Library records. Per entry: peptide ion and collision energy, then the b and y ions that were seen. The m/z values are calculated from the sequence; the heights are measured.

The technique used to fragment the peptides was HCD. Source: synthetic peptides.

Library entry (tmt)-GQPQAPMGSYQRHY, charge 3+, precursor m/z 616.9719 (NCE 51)
'182.0812','1' [y1] '287.1917','29' [b1] '319.1401','10' [y2] '415.2502','100' [b2] '475.2412','2' [y3]
'512.3030','4' [b3] '603.2997','2' [y4] '640.3616','12' [b4] '711.3987','2' [b5] '910.4166','3' [y7]
'1041.4570','1' [y8]

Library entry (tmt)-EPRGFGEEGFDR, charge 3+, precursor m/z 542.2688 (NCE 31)
'175.1190','50' [y1] '290.1459','2' [y2] '306.6870','12' [b3^2+] '335.1977','2' [b4^2+] '359.2128','55' [b1]
'437.2426','1' [b6^2+] '494.2358','15' [y4] '501.7639','11' [b7^2+] '566.2852','15' [b8^2+] '594.7960','14' [b9^2+]
'623.2784','13' [y5] '633.7968','100' [y11^2+] '668.3302','13' [b10^2+] '725.8436','82' [b11^2+] '752.3210','4' [y6]
'809.3424','11' [y7] '956.4108','2' [y8] '1013.4323','9' [y9]

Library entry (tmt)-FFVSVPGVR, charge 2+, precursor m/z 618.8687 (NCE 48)
'175.1190','100' [y1] '274.1874','5' [y2] '331.2088','4' [y3] '377.2386','88' [b1] '428.2616','64' [y4]
'524.3070','83' [b2] '527.3300','8' [y5] '614.3621','13' [y6] '623.3754','51' [b3] '710.4075','55' [b4]
'713.4304','10' [y7] '809.4759','7' [b5] '860.4988','11' [y8] '963.5501','1' [b7]

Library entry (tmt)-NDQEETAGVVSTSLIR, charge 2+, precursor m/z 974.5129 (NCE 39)
'175.1190','62' [y1] '288.2030','9' [y2] '344.2131','34' [b1] '401.2871','6' [y3] '459.2401','100' [b2]
'488.3191','7' [y4] '587.2986','24' [b3] '589.3668','5' [y5] '676.3988','9' [y6] '716.3412','21' [b4]
'775.4672','8' [y7] '845.3839','18' [b5] '874.5356','3' [y8] '931.5571','10' [y9] '946.4315','10' [b6]
'1002.5942','9' [y10] '1017.4686','8' [b7] '1074.4901','25' [b8] '1103.6418','13' [y11] '1173.5585','13' [b9]
'1232.6844','9' [y12] '1272.6270','4' [b10] '1359.6589','2' [b11] '1361.7271','5' [y13] '1489.7856','10' [y14]
'1604.8126','2' [y15] '1773.9067','2' [b15]

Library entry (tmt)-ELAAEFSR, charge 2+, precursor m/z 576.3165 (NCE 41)
'175.1190','78' [y1] '262.1510','12' [y2] '359.2128','66' [b1] '409.2194','50' [y3] '472.2969','49' [b2]
'538.2620','6' [y4] '543.3340','83' [b3] '609.2991','14' [y5] '614.3711','84' [b4] '680.3362','23' [y6]
'743.4137','100' [b5] '793.4203','44' [y7] '890.4821','11' [b6]